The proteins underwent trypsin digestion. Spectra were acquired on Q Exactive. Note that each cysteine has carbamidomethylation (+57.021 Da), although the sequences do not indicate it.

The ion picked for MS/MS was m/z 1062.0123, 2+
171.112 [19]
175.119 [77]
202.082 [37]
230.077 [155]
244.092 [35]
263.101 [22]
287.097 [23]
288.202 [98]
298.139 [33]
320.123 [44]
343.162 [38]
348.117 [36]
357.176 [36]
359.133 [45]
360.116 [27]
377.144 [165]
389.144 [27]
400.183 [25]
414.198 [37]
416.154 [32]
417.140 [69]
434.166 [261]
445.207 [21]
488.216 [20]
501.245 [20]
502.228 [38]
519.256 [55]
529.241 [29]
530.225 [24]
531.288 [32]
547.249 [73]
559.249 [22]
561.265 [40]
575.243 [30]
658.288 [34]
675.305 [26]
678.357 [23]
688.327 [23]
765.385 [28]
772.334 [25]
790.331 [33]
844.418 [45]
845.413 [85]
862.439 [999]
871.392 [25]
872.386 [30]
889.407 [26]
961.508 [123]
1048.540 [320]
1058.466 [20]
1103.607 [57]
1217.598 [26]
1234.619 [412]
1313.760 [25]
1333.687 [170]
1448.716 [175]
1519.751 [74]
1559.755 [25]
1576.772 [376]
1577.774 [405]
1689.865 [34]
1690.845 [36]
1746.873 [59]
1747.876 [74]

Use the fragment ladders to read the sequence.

A neutral mass of 2122.010 Da follows from the precursor at m/z 1062.0123 with charge 2+.

y ions read from the C-terminal end; the starting point is water plus a proton (19.018):
y1 175.119: +156.101 = R
y2 288.202: +113.083 = L/I
y4 531.288: +243.086 = tentatively D + Q, or E + N, or G + W, order unknown
y5 678.357: +147.069 = F
y6 765.385: +87.028 = S
y7 862.439: +97.054 = P
y8 961.508: +99.069 = V
y9 1048.540: +87.032 = S
y10 1234.619: +186.079 = W
y11 1333.687: +99.068 = V
y12 1448.716: +115.029 = D
y13 1519.751: +71.035 = A
y14 1576.772: +57.021 = G
y15 1689.865: +113.093 = L/I
y16 1746.873: +57.008 = G
The gap from the last y ion to the whole peptide (MH+) is 376.14, which corresponds to unidentified residues

b ions in order from the N-terminus, measured from a proton (1.007):
b2 230.077: +229.070 = tentatively D + N, order unknown
b3 377.144: +147.067 = F
b4 434.166: +57.022 = G
b5 547.249: +113.083 = L/I
b(n) 675.305: +128.056 = tentatively Q, or A + G, order unknown
b(n) 790.331: +115.026 = D
b(n) 889.407: +99.076 = V

Result: (229.070 Da)FGLGADVWSVPSF(243.086 Da)LR, incomplete where a mass is shown. I and L are not distinguished.

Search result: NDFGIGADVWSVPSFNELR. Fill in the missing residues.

Gap 229.070 -> ND (229.070)
Gap 243.086 -> NE (243.086)
Calculated mass 2122.012 Da; observed 2122.010 Da.

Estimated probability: 99%
Assignments: 862.439 (y7); 1234.619 (y10); 1577.774 (y14 isotope); 1576.772 (y14); 1048.540 (y9); 434.166 (b4); 1448.716 (y12); 1333.687 (y11); 377.144 (b3); 230.077 (b2); 961.508 (y8); 288.202 (y2); 845.413 (y7-NH3); 175.119 (y1); 1519.751 (y13); 1747.876 (y16 isotope); 547.249 (b5); 417.140 (b4-NH3); 1746.873 (y16); 519.256 (a5); 359.133 (b3-H2O); 320.123 (internal-DFG); 343.162 (internal-GADV); 202.082 (a2); 357.176 (internal-NEL); 244.092 (internal-NE); 1689.865 (y15); 658.288 (b7-NH3); 790.331 (b8); 531.288 (y4); 416.154 (b4-H2O); 575.243 (internal-PSFNE); 529.241 (b5-H2O); 765.385 (y6); 360.116 (b3-NH3); 675.305 (b7); 889.407 (b9); 1217.598 (y10-NH3); 871.392 (b9-H2O); 1559.755 (y14-NH3); 530.225 (b5-NH3); 688.327 (internal-PSFNEL); 678.357 (y5); 263.101 (internal-DF); 488.216 (internal-DVWS); 171.112 (internal-GI)